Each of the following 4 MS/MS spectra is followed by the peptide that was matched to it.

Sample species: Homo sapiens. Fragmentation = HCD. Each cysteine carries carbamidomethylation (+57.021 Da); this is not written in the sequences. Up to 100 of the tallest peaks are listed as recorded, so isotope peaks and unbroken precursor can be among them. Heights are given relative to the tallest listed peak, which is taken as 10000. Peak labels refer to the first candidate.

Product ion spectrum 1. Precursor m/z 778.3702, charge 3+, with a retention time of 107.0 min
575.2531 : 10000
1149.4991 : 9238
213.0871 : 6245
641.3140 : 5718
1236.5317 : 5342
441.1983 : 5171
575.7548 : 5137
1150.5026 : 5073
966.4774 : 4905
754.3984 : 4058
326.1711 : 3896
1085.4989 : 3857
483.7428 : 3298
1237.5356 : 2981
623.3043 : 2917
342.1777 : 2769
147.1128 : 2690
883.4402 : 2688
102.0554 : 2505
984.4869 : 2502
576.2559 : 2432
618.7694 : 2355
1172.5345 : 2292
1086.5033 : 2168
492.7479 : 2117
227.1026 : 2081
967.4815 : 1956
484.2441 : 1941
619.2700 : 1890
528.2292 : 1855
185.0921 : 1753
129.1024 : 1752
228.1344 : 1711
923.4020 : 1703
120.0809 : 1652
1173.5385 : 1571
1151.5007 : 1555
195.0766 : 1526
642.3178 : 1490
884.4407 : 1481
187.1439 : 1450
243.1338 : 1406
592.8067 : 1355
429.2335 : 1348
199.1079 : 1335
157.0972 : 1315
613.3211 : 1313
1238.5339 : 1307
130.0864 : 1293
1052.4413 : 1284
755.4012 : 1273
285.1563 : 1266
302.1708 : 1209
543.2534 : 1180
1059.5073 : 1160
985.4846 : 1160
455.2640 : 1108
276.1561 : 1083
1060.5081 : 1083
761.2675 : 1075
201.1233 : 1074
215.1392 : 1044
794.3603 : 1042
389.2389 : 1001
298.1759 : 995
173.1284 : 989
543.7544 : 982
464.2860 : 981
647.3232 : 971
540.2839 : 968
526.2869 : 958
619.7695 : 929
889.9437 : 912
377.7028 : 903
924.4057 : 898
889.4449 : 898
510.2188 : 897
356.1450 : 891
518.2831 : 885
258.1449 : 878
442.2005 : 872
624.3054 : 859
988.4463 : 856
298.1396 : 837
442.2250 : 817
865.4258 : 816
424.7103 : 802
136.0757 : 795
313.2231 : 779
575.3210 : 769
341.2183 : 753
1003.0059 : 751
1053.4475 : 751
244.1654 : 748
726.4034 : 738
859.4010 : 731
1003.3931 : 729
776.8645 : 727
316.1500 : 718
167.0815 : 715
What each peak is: 147.1128 [y1] | 276.1561 [y2] | 389.2389 [y3] | 518.2831 [y4] | 647.3232 [y5] | 794.3603 [y6] | 923.4020 [y7] | 1052.4413 [y8] | 1149.4991 [y9] | 575.2531 [y9++] | 1236.5317 [y10] | 618.7694 [y10++] | 213.0871 [b2] | 326.1711 [b3] | 441.1983 [b4] | 528.2292 [b5] | 641.3140 [b6] | 754.3984 [b7] | 883.4402 [b8] | 984.4869 [b9] | 129.1024 [y1-H2O] | 130.0864 [y1-NH3] | 258.1449 [y2-H2O] | 859.4010 [y7-CH4SO] | 988.4463 [y8-CH4SO] | 1085.4989 [y9-CH4SO] | 543.2534 [y9-CH4SO++] | 1172.5345 [y10-CH4SO] | 195.0766 [b2-H2O] | 510.2188 [b5-H2O] | 623.3043 [b6-H2O] | 865.4258 [b8-H2O] | 966.4774 [b9-H2O] | 185.0921 [a2] | 298.1759 [a3] | 613.3211 [a6] | 726.4034 [a7] | 173.1284 [internal SL-CO] | 187.1439 [internal TL-CO] | 199.1079 [internal PE-CO] | 201.1233 [internal SL] | 215.1392 [internal TL] | 227.1026 [internal PE] | 243.1338 [internal LE] | 298.1396 [internal IDS-H2O] | 302.1708 [internal TLS] | 316.1500 [internal IDS] | 356.1450 [internal PEE] | 429.2335 [internal IDSL] | 761.2675 [internal PEEM[+15.9949]EE] | 102.0554 [Imm-E] | 442.2005 [b4 isotope] | 543.7544 [y9-CH4SO++ isotope] | 575.7548 [y9++ isotope] | 576.2559 [y9++ 2nd isotope] | 619.2700 [y10++ isotope] | 619.7695 [y10++ 2nd isotope] | 624.3054 [b6-H2O isotope] | 642.3178 [b6 isotope] | 755.4012 [b7 isotope] | 884.4407 [b8 isotope] | 924.4057 [y7 isotope] | 967.4815 [b9-H2O isotope] | 985.4846 [b9 isotope] | 1053.4475 [y8 isotope] | 1086.5033 [y9-CH4SO isotope] | 1150.5026 [y9 isotope] | 1151.5007 [y9 2nd isotope] | 1173.5385 [y10-CH4SO isotope] | 1237.5356 [y10 isotope] | 1238.5339 [y10 2nd isotope]
What it could be:
- PDIDSLLETLSPEEM[+15.9949]EELEK | 99%
Modifications: oxidation on M15
Precursor error: +0.3 ppm
Taxon: Homo sapiens

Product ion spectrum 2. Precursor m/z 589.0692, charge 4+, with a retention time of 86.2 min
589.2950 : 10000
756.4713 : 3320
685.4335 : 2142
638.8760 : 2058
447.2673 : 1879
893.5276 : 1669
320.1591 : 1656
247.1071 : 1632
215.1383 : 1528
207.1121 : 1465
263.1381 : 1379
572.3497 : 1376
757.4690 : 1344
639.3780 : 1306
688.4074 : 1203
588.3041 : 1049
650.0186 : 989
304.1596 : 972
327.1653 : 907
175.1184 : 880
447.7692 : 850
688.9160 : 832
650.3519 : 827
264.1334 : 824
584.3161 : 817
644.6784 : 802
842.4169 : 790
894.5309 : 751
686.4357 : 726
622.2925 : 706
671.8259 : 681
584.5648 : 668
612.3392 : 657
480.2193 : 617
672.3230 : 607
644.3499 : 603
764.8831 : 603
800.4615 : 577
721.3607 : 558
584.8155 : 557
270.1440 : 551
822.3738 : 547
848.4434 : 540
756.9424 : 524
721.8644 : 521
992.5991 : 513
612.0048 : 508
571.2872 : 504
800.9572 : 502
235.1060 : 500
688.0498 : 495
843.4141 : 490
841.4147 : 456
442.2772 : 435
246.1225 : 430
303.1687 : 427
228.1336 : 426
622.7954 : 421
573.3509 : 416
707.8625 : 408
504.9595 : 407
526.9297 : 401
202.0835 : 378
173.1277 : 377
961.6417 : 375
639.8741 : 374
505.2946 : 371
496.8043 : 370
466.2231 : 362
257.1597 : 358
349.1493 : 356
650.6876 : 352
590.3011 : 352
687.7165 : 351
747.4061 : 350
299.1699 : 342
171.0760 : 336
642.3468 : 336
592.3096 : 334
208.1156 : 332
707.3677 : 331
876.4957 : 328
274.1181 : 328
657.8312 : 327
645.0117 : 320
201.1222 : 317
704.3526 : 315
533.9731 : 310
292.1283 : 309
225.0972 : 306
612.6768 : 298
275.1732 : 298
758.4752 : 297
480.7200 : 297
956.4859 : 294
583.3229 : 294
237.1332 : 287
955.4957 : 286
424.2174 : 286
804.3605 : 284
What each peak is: 175.1184 [y1] | 572.3497 [y5] | 685.4335 [y6] | 756.4713 [y7] | 893.5276 [y8] | 447.2673 [y8++] | 992.5991 [y9] | 496.8043 [y9++] | 638.8760 [y13++] | 688.4074 [y14++] | 756.9424 [y15++] | 504.9595 [y15+++] | 800.4615 [y16++] | 533.9731 [y16+++] | 612.0048 [y18+++] | 650.0186 [y19+++] | 687.7165 [y20+++] | 292.1283 [b2] | 257.1597 [y2-NH3] | 876.4957 [y8-NH3] | 274.1181 [b2-H2O] | 822.3738 [b7-H2O] | 480.2193 [b8-H2O++] | 622.2925 [b12-H2O++] | 671.8259 [b13-H2O++] | 721.3607 [b14-H2O++] | 264.1334 [a2] | 584.3161 [precursor-H2O++++] | 584.5648 [precursor-NH3++++] | 202.0835 [internal NS] | 207.1121 [internal SF-CO] | 225.0972 [internal SH] | 228.1336 [internal LN] | 235.1060 [internal SF] | 237.1332 [internal HV] | 299.1699 [internal AIN] | 349.1493 [internal NSF] | 208.1156 [internal SF-CO isotope] | 447.7692 [y8++ isotope] | 480.7200 [b8-H2O++ isotope] | 505.2946 [y15+++ isotope] | 573.3509 [y5 isotope] | 584.8155 [precursor-NH3++++ isotope] | 612.3392 [y18+++ isotope] | 612.6768 [y18+++ 2nd isotope] | 622.7954 [b12-H2O++ isotope] | 639.3780 [y13++ isotope] | 639.8741 [y13++ 2nd isotope] | 650.3519 [y19+++ isotope] | 650.6876 [y19+++ 2nd isotope] | 672.3230 [b13-H2O++ isotope] | 686.4357 [y6 isotope] | 688.0498 [y20+++ isotope] | 721.8644 [b14-H2O++ isotope] | 757.4690 [y7 isotope] | 758.4752 [y7 2nd isotope] | 800.9572 [y16++ isotope] | 894.5309 [y8 isotope]
What it could be:
- QYLNSFSHVGAGVVHAINAIVR picked at isotope +1 | 90%
Modifications: none
Taxon: Homo sapiens

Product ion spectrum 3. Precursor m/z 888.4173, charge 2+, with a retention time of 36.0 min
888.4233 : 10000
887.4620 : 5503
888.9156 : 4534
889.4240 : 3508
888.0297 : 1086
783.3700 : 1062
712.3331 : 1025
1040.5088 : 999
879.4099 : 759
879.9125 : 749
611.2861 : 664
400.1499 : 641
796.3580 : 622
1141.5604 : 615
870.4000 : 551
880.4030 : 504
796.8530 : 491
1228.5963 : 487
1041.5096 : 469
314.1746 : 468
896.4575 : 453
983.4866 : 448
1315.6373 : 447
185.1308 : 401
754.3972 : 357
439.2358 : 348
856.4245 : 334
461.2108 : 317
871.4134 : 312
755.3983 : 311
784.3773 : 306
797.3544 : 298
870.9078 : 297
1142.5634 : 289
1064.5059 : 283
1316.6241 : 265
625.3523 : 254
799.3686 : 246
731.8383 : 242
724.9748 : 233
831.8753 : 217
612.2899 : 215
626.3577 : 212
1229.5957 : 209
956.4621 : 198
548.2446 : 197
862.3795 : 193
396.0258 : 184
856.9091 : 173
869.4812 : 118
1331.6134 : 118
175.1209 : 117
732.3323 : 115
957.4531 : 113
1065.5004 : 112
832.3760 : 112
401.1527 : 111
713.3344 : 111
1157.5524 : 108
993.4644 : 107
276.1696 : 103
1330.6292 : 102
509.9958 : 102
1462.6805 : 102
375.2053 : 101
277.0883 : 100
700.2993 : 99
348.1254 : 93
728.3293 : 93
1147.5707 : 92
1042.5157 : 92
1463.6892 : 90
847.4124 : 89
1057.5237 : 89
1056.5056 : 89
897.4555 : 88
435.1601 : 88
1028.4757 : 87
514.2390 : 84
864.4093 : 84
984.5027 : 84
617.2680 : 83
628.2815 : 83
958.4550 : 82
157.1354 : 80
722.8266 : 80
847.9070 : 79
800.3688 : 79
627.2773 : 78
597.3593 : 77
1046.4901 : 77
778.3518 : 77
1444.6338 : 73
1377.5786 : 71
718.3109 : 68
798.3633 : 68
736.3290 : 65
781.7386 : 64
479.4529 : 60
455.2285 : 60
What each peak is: 175.1209 [y1] | 276.1696 [y2] | 439.2358 [y3] | 611.2861 [y5] | 712.3331 [y6] | 783.3700 [y7] | 896.4575 [y8] | 983.4866 [y9] | 1040.5088 [y10] | 1141.5604 [y11] | 1228.5963 [y12] | 1315.6373 [y13] | 731.8383 [y14++] | 796.3580 [y15++] | 831.8753 [y16++] | 185.1308 [b2] | 314.1746 [b3] | 461.2108 [b4] | 548.2446 [b5] | 736.3290 [b7] | 993.4644 [b10] | 1064.5059 [b11] | 722.8266 [y14-H2O++] | 617.2680 [b6-H2O] | 718.3109 [b7-H2O] | 862.3795 [b9-H2O] | 1046.4901 [b11-H2O] | 157.1354 [a2] | 856.4245 [precursor-CH4SO++] | 879.4099 [precursor-H2O++] | 888.4233 [precursor++] | 277.0883 [internal EM[+15.9949]] | 348.1254 [internal AEM[+15.9949]] | 435.1601 [internal AEM[+15.9949]S] | 612.2899 [y5 isotope] | 713.3344 [y6 isotope] | 784.3773 [y7 isotope] | 796.8530 [y15++ isotope] | 797.3544 [y15++ 2nd isotope] | 832.3760 [y16++ isotope] | 879.9125 [precursor-H2O++ isotope] | 897.4555 [y8 isotope] | 1041.5096 [y10 isotope] | 1042.5157 [y10 2nd isotope] | 1065.5004 [b11 isotope] | 1142.5634 [y11 isotope] | 1229.5957 [y12 isotope]
What it could be:
- IAEM[+15.9949]SSTGSLATGDYTR | 99%
Modifications: oxidation on M4
Precursor error: +8.8 ppm
Taxon: Homo sapiens

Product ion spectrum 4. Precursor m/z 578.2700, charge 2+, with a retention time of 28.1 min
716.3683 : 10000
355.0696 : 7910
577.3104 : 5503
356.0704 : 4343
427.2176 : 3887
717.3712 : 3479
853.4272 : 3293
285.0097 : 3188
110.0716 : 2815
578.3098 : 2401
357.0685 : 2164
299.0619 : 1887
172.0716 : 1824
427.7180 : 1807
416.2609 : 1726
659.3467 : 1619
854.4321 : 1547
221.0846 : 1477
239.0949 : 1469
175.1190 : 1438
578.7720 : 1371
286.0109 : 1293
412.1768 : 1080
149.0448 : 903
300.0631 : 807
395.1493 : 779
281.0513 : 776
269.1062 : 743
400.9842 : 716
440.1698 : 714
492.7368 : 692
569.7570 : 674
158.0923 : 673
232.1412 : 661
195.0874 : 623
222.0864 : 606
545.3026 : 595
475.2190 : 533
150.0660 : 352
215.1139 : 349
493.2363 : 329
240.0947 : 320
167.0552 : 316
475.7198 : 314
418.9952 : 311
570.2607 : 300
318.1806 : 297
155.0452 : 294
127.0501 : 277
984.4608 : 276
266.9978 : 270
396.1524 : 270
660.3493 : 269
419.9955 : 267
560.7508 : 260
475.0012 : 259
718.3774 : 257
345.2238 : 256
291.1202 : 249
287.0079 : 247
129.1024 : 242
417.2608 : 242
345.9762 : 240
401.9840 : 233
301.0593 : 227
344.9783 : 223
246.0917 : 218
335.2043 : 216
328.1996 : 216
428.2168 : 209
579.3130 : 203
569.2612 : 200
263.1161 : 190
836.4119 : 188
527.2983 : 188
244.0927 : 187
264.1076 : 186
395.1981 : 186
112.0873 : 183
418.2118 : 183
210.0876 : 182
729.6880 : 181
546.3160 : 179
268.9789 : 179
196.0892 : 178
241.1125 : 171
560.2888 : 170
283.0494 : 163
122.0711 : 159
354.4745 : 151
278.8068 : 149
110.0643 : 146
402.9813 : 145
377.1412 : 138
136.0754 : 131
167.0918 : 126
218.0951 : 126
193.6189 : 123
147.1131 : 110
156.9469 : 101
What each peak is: 175.1190 [y1] | 232.1412 [y2] | 345.2238 [y3] | 416.2609 [y4] | 545.3026 [y5] | 659.3467 [y6] | 716.3683 [y7] | 853.4272 [y8] | 427.2176 [y8++] | 984.4608 [y9] | 492.7368 [y9++] | 172.0716 [b2] | 440.1698 [b4] | 158.0923 [y1-NH3] | 215.1139 [y2-NH3] | 328.1996 [y3-NH3] | 527.2983 [y5-H2O] | 418.2118 [y8-H2O++] | 155.0452 [b2-NH3] | 240.0947 [b5-H2O++] | 412.1768 [a4] | 569.2612 [precursor-H2O++] | 569.7570 [precursor-NH3++] | 167.0918 [internal HG-CO] | 195.0874 [internal HG] | 218.0951 [internal NM-CO] | 241.1125 [internal MH-CO] | 244.0927 [internal NE] | 246.0917 [internal NM] | 269.1062 [internal MH] | 428.2168 [internal NEAL] | 110.0716 [Imm-H] | 112.0873 [Imm-R-NH3] | 196.0892 [internal HG isotope] | 417.2608 [y4 isotope] | 427.7180 [y8++ isotope] | 493.2363 [y9++ isotope] | 570.2607 [precursor-NH3++ isotope] | 660.3493 [y6 isotope] | 717.3712 [y7 isotope] | 718.3774 [y7 2nd isotope] | 854.4321 [y8 isotope]
What it could be:
- GNMHGNEALGR | 99%
Modifications: none
Precursor error: +0.3 ppm
Taxon: Homo sapiens